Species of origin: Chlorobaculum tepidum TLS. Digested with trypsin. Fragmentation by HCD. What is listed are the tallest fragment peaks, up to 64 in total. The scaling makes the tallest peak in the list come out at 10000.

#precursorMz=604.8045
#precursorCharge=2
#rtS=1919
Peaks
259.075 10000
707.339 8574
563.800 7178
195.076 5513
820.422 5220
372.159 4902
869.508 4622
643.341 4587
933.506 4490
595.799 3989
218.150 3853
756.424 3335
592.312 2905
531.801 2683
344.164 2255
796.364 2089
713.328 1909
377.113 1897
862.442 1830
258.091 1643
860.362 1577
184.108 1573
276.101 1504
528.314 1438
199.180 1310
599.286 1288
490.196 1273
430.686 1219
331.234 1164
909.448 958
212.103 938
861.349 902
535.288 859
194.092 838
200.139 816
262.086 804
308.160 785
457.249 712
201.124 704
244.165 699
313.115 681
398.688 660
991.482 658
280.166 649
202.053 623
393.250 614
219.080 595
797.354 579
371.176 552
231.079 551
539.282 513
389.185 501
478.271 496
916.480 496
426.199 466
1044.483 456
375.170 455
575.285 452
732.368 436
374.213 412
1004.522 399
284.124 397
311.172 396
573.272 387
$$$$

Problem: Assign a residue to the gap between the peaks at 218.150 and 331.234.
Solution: Difference 113.084, in line with leucine or isoleucine (L/I) (residue mass 113.084).

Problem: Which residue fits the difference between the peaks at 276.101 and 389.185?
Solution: Here the gap is 113.084, a match for leucine or isoleucine (L/I) with its residue mass of 113.084.

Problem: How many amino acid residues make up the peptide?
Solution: Its length is 10 residues.

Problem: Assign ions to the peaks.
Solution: {"y2 +AK": 218.150, "y3 +I": 331.234, "y4 +M[+15.9949]": 478.271, "y5 +N": 592.312, "y6 +D": 707.339, "y7 +I": 820.422, "y8 +L": 933.506, "b2 +QM[+15.9949]": 276.101, "b3 +L": 389.185, "y2-H2O": 200.139, "y2-NH3": 201.124, "y5-CH4SO": 528.314, "y5-NH3": 575.285, "y6-CH4SO": 643.341, "y7-CH4SO": 756.424, "y8-CH4SO": 869.508, "y8-NH3": 916.480, "b2-CH4SO": 212.103, "b2-H2O": 258.091, "b2-NH3": 259.075, "b3-H2O": 371.176, "b3-NH3": 372.159, "b5-H2O": 599.286, "b6-H2O": 713.328, "b7-H2O": 860.362, "b7-NH3": 861.349, "b9-H2O": 1044.483, "p-H2O^2": 595.799, "internal-NM[+15.9949]": 262.086, "internal-M[+15.9949]LI": 374.213, "internal-NM[+15.9949]I": 375.170, "internal-DNM[+15.9949]": 377.113, "internal-IDNM[+15.9949]": 490.196}

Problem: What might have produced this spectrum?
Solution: {"QM[+15.9949]LIDNM[+15.9949]IAK": "99%"}

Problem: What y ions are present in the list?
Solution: y2, y3, y4, y5, y6, y7 and y8.

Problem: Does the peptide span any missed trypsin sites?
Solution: None were missed.